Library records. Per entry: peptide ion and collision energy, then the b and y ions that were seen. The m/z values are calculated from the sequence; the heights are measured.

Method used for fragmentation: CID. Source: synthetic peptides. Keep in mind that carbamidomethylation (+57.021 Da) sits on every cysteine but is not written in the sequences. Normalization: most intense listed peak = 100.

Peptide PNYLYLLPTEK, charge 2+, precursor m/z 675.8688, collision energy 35
1253.678, Intensität 7 y10; 1204.625, Intensität 3 b10; 1139.635, Intensität 37 y9; 1075.582, Intensität 1 b9; 976.571, Intensität 40 y8; 974.535, Intensität 2 b8;
877.482, Intensität 41 b7; 863.487, Intensität 100 y7; 764.398, Intensität 33 b6; 700.424, Intensität 45 y6; 651.314, Intensität 19 b5; 627.342, Intensität 1 y10(2+);
587.340, Intensität 47 y5; 570.321, Intensität 1 y9(2+); 488.250, Intensität 20 b4; 474.256, Intensität 74 y4; 432.247, Intensität 1 y7(2+); 377.203, Intensität 2 y3;
375.166, Intensität 34 b3; 350.716, Intensität 1 y6(2+); 294.174, Intensität 1 y5(2+); 276.155, Intensität 2 y2; 212.103, Intensität 13 b2

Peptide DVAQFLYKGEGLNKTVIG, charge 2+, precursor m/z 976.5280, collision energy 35
1763.933, Intensität 1 b16; 1737.953, Intensität 1 y16; 1666.916, Intensität 1 y15; 1664.864, Intensität 1 b15; 1563.817, Intensität 13 b14; 1538.858, Intensität 6 y14;
1435.722, Intensität 16 b13; 1391.789, Intensität 11 y13; 1321.679, Intensität 16 b12; 1278.705, Intensität 25 y12; 1208.595, Intensität 8 b11; 1151.573, Intensität 44 b10;
1115.642, Intensität 18 y11; 1022.531, Intensität 12 b9; 987.547, Intensität 11 y10; 965.509, Intensität 2 b8; 939.012, Intensität 58 b17(2+); 930.525, Intensität 35 y9;
919.015, Intensität 100 y17(2+); 882.470, Intensität 61 b16(2+); 869.480, Intensität 14 y16(2+); 837.414, Intensität 34 b7; 833.962, Intensität 8 y15(2+); 832.936, Intensität 39 b15(2+);
801.483, Intensität 23 y8; 782.412, Intensität 11 b14(2+); 744.461, Intensität 3 y7; 718.364, Intensität 3 b13(2+); 696.398, Intensität 1 y13(2+); 674.351, Intensität 22 b6;
661.343, Intensität 2 b12(2+); 639.856, Intensität 4 y12(2+); 631.377, Intensität 10 y6; 576.290, Intensität 3 b10(2+); 561.267, Intensität 21 b5; 558.325, Intensität 6 y11(2+);
517.334, Intensität 12 y5; 494.277, Intensität 1 y10(2+); 414.198, Intensität 9 b4; 389.239, Intensität 4 y4; 288.192, Intensität 1 y3; 286.140, Intensität 2 b3

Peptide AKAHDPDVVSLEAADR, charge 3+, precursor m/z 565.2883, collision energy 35
1133.595, Intensität 2 b11; 1074.543, Intensität 1 y10; 1020.511, Intensität 2 b10; 959.516, Intensität 5 y9; 933.479, Intensität 15 b9; 860.447, Intensität 12 y8;
834.410, Intensität 17 b8; 811.910, Intensität 3 y15(2+); 761.379, Intensität 76 y7; 760.373, Intensität 16 b15(2+); 747.863, Intensität 28 y14(2+); 735.342, Intensität 19 b7;
712.344, Intensität 5 y13(2+); 702.859, Intensität 21 b14(2+); 674.347, Intensität 37 y6; 667.341, Intensität 44 b13(2+); 643.815, Intensität 7 y12(2+); 631.822, Intensität 75 b12(2+);
620.315, Intensität 5 b6; 586.301, Intensität 38 y11(2+); 567.301, Intensität 1 b11(2+); 561.263, Intensität 7 y5; 537.775, Intensität 22 y10(2+); 523.262, Intensität 46 b5;
510.759, Intensität 59 b10(2+); 480.261, Intensität 13 y9(2+); 467.243, Intensität 100 b9(2+); 432.220, Intensität 69 y4; 430.727, Intensität 8 y8(2+); 417.709, Intensität 40 b8(2+);
381.193, Intensität 10 y7(2+); 368.175, Intensität 10 b7(2+); 361.183, Intensität 26 y3; 337.677, Intensität 5 y6(2+); 310.661, Intensität 1 b6(2+); 290.146, Intensität 8 y2;
281.135, Intensität 4 y5(2+); 271.176, Intensität 1 b3; 262.135, Intensität 3 b5(2+); 200.139, Intensität 3 b2; 181.095, Intensität 1 y3(2+); 175.119, Intensität 7 y1

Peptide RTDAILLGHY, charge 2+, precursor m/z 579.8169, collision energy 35
1002.525, Intensität 1 y9; 977.553, Intensität 8 b9; 901.478, Intensität 1 y8; 840.494, Intensität 78 b8; 786.451, Intensität 12 y7; 783.472, Intensität 50 b7;
715.414, Intensität 2 y6; 670.388, Intensität 26 b6; 602.330, Intensität 9 y5; 557.304, Intensität 31 b5; 489.280, Intensität 100 b9(2+); 489.246, Intensität 100 y4;
451.243, Intensität 1 y8(2+); 444.220, Intensität 4 b4; 420.751, Intensität 4 b8(2+); 392.240, Intensität 13 b7(2+); 376.162, Intensität 21 y3; 373.183, Intensität 17 b3;
358.211, Intensität 2 y6(2+); 335.698, Intensität 2 b6(2+); 319.140, Intensität 20 y2; 279.156, Intensität 1 b5(2+); 258.156, Intensität 1 b2; 182.081, Intensität 4 y1

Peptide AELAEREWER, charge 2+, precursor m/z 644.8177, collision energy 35
1114.516, Intensität 34 b9; 1088.548, Intensität 1 y8; 985.474, Intensität 6 b8; 975.464, Intensität 1 y7; 904.427, Intensität 1 y6; 799.394, Intensität 19 b7;
775.385, Intensität 3 y5; 670.352, Intensität 5 b6; 619.283, Intensität 10 y4; 609.299, Intensität 2 y9(2+); 557.762, Intensität 1 b9(2+); 544.778, Intensität 100 y8(2+);
514.251, Intensität 2 b5; 493.241, Intensität 1 b8(2+); 490.241, Intensität 20 y3; 488.236, Intensität 3 y7(2+); 452.717, Intensität 2 y6(2+); 400.201, Intensität 1 b7(2+);
388.196, Intensität 23 y5(2+); 385.208, Intensität 2 b4; 314.171, Intensität 4 b3; 304.162, Intensität 2 y2; 201.087, Intensität 4 b2